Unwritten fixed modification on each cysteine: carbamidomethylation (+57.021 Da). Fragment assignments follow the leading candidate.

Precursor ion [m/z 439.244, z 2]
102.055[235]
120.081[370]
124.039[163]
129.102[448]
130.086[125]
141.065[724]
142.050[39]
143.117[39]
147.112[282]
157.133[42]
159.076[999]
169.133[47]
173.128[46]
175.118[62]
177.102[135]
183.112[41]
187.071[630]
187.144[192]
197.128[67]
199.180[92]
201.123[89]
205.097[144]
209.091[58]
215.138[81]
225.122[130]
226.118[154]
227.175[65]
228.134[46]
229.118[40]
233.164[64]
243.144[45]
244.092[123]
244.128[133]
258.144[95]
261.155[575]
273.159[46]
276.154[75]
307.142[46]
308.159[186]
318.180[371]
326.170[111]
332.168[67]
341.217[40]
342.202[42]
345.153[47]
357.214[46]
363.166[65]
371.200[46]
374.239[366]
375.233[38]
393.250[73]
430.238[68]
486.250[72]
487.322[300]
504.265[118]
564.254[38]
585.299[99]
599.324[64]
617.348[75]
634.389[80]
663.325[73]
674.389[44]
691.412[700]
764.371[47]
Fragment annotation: {"y1 +K": 147.112, "y2 +N": 261.155, "y3 +L": 374.239, "y4 +L": 487.322, "y5 +F": 634.389, "y6 +G": 691.412, "b2 +GE": 187.071, "b3 +G": 244.092, "y1-H2O": 129.102, "y1-NH3": 130.086, "y2-H2O": 243.144, "y2-NH3": 244.128, "y3-NH3": 357.214, "y6-NH3": 674.389, "a2": 159.076, "precursor-H2O++": 430.238, "internal GF-CO": 177.102, "internal LL-CO": 199.180, "internal GF": 205.097, "internal LL": 227.175, "internal LN": 228.134, "internal GFL": 318.180, "internal LLN": 341.217, "imm. E": 102.055, "imm. F": 120.081}
First choice: GEGFLLNK
Confidence: firm
PTMs: none; Calculated monoisotopic mass: 876.4705 Da; Explained intensity: 64%; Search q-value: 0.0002; Protein: Auxin transport protein BIG (AXG93_4324s1370, A0A176VZX8); Position in protein: 4751-4758; Protein's organism: Marchantia polymorpha; Residues whose order the peaks leave open: G1-E2

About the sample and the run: The biological source of the sample is Marchantia polymorpha. Sample conditions: run type: fraction series; material: thallus with rhizoids; pooled conditions: Tak-1, Tak-2, Mpfer-1, Mpmri-1; extract: strong cation exchange fractionation; fraction: SCX fraction 7. Peptides were produced with trypsin as the protease. The mass spectrometer used was Q Exactive Plus, with HCD as the fragmentation method.